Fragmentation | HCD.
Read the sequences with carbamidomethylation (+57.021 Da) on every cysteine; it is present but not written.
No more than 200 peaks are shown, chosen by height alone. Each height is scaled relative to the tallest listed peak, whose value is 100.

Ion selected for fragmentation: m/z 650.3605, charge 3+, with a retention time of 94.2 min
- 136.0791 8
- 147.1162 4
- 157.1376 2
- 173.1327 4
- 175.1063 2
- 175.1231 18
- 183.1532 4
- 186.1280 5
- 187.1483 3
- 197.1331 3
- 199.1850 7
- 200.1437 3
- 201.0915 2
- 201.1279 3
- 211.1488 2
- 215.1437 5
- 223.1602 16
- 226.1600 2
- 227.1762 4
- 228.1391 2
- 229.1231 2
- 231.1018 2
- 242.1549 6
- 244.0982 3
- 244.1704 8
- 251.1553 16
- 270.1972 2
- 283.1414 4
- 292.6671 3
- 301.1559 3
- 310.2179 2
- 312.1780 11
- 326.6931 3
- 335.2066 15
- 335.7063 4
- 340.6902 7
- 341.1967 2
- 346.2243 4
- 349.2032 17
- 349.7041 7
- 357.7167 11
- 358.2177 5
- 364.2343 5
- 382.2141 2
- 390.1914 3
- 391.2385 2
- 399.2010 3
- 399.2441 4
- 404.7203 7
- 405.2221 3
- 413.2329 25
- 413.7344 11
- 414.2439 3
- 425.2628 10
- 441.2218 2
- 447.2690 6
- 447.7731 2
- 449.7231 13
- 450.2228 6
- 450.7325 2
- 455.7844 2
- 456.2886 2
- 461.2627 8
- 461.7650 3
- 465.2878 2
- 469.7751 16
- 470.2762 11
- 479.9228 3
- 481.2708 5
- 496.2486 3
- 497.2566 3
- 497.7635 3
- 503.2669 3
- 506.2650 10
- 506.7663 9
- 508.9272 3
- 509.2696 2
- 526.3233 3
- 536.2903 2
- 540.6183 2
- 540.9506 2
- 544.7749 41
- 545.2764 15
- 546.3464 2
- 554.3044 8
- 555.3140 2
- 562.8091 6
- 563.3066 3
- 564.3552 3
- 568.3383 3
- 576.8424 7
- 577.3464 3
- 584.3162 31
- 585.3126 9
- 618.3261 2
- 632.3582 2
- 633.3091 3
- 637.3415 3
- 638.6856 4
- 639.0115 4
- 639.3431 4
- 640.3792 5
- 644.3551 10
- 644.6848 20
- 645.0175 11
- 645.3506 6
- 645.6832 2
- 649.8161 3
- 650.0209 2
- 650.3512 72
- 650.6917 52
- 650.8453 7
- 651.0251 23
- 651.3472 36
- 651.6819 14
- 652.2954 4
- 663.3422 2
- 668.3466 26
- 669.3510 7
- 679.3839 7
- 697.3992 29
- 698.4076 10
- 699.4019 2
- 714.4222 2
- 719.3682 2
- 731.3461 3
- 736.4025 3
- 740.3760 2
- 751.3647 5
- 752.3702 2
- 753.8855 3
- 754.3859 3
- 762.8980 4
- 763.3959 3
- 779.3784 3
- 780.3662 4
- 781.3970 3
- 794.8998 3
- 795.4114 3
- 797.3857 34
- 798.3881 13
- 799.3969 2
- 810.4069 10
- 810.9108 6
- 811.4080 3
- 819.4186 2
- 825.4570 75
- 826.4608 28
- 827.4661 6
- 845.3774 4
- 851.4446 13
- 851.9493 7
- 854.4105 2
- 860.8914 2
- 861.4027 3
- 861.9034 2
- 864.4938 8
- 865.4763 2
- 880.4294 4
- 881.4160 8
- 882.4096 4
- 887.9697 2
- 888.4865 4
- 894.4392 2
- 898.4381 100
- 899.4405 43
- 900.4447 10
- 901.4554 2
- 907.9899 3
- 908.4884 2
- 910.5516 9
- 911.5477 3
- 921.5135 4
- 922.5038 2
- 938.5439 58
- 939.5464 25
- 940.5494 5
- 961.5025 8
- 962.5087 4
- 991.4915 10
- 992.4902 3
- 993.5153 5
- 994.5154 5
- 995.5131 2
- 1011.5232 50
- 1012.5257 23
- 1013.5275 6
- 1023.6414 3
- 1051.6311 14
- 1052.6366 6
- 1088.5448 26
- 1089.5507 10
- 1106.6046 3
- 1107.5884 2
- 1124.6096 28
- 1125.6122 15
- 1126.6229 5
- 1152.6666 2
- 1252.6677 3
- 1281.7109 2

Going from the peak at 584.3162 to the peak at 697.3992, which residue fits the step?
The interval measures 113.0830 and matches leucine or isoleucine (L/I), residue mass 113.0841.

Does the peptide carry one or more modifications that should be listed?
Modifications to report: none.

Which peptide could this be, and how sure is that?
1) LRAENLQLLTENELHR, 0.99

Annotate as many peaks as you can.
ion	m/z
internal LL	227.1762
y2	312.1780
b6-NH3 2+	340.6902
b6 2+	349.2032
b6 2+ isotope	349.7041
y6-H2O 2+	390.1914
y6 2+	399.2010
b7-NH3 2+	404.7203
b7-NH3 2+ isotope	405.2221
b7 2+	413.2329
b7 2+ isotope	413.7344
y3	425.2628
y7 2+	449.7231
y7 2+ isotope	450.2228
b8-NH3 2+	461.2627
b8-NH3 2+ isotope	461.7650
b8 2+	469.7751
b8 2+ isotope	470.2762
y8-H2O 2+	497.2566
y8 2+	506.2650
y8 2+ isotope	506.7663
y4-H2O	536.2903
y4	554.3044
y9 2+	562.8091
y9 2+ isotope	563.3066
b10 2+	576.8424
b10 2+ isotope	577.3464
b5	584.3162
y10-NH3 2+	618.3261
b11-H2O 2+	632.3582
prec-H2O 3+	644.3551
prec-NH3 3+	644.6848
prec-NH3 3+ isotope	645.0175
prec-NH3 3+ 2nd isotope	645.3506
prec-NH3 3+ 3rd isotope	645.6832
y5	668.3466
y5 isotope	669.3510
b6-H2O	679.3839
b6	697.3992
b6 isotope	698.4076
b13 2+	762.8980
b13 2+ isotope	763.3959
y6-H2O	779.3784
y6-NH3	780.3662
y6	797.3857
y6 isotope	798.3881
y6 2nd isotope	799.3969
b7	825.4570
b7 isotope	826.4608
b7 2nd isotope	827.4661
y7-H2O	880.4294
y7-NH3	881.4160
b15 2+	887.9697
y7	898.4381
y7 isotope	899.4405
y7 2nd isotope	900.4447
y7 3rd isotope	901.4554
a8	910.5516
a8 isotope	911.5477
b8-NH3	921.5135
b8	938.5439
b8 isotope	939.5464
b8 2nd isotope	940.5494
y8-H2O	993.5153
y8-H2O isotope	994.5154
y8-H2O 2nd isotope	995.5131
y8	1011.5232
y8 isotope	1012.5257
y8 2nd isotope	1013.5275
b9	1051.6311
b9 isotope	1052.6366
y9-H2O	1106.6046
y9-NH3	1107.5884
y9	1124.6096
y9 isotope	1125.6122
y9 2nd isotope	1126.6229
b10	1152.6666
y10	1252.6677
b11	1281.7109

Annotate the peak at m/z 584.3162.
Peak at m/z 584.3162, assigned b5: the first 5 residues (LRAEN), charge 1+.

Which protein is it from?
Protein HEXIM1 (HEXIM1, O94992), residues 332 to 347.

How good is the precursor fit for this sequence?
The calculated m/z is 650.3570, so the error is +5.5 ppm.